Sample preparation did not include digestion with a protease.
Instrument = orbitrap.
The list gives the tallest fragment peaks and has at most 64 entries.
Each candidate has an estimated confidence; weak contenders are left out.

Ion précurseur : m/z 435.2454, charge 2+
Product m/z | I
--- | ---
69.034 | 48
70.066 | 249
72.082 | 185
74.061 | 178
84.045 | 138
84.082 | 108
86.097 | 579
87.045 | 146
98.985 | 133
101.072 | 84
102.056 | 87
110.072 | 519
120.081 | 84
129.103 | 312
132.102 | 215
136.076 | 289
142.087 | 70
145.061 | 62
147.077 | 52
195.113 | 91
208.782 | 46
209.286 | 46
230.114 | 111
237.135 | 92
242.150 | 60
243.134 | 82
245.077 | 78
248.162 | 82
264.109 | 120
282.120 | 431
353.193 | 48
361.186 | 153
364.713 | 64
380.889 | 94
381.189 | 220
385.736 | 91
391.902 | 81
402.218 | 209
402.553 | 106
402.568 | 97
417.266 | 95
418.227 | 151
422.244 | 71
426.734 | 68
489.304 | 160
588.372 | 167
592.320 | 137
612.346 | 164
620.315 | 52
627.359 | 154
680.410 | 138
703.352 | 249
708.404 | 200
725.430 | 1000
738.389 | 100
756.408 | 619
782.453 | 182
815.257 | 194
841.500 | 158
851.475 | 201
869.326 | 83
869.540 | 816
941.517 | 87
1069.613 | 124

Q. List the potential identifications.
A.
  SGHVKTQL: firm, 99%

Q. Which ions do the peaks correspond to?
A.
ion	m/z
y6	725.430
Imm-L/I	86.097
Imm-H	110.072
b3	282.120
b4	381.189
y1	132.102
y6-NH3	708.404
Imm-V	72.082
y7	782.453
Imm-T	74.061
y5	588.372
y4	489.304
b7-NH3 2+	361.186
Imm-Q-NH3	84.045
b6-H2O	592.320
b3-H2O	264.109
internal-TQ	230.114
Imm-K-NH3	84.082
b7	738.389
internal-HV	237.135
Imm-Q	101.072
y2-NH3	243.134
prec-NH3 2+	426.734
b2	145.061
y2-H2O	242.150
a4	353.193